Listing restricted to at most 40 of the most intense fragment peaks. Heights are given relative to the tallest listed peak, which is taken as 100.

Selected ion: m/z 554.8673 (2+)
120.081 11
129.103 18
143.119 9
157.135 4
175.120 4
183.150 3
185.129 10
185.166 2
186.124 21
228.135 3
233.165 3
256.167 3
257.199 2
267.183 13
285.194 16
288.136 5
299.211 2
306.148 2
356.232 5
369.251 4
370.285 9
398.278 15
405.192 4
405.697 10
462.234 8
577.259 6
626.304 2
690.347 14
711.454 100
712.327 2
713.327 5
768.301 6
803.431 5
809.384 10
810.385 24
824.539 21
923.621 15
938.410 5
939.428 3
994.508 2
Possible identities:
1) GKVIPVINLR, 90%
Elemental formula: C51H93N15O12 | Calculated monoisotopic mass: 1107.7128 Da | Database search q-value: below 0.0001 | Protein match: Chemotaxis protein CheW (C3Y92_17170, A0A4P6I4G8) | Residues: 62-71
Annotation:
y1	175.12
b2	186.12
internal-IN	228.14
a3	257.20
b3-H2O	267.18
b3	285.19
y6++	356.23
a4	370.29
b4	398.28
y6	711.45
y7	824.54

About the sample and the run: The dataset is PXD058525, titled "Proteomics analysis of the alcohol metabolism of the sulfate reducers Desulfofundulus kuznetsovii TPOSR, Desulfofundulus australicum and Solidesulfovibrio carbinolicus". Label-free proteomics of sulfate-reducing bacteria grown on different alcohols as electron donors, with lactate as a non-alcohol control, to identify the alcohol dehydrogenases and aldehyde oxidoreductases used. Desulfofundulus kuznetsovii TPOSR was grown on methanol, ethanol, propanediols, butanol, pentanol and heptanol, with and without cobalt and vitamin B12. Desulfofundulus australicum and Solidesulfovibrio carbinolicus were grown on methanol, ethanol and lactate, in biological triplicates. The digest was prepared with trypsin. Instrument: Orbitrap Exploris 480 (fragmentation by HCD).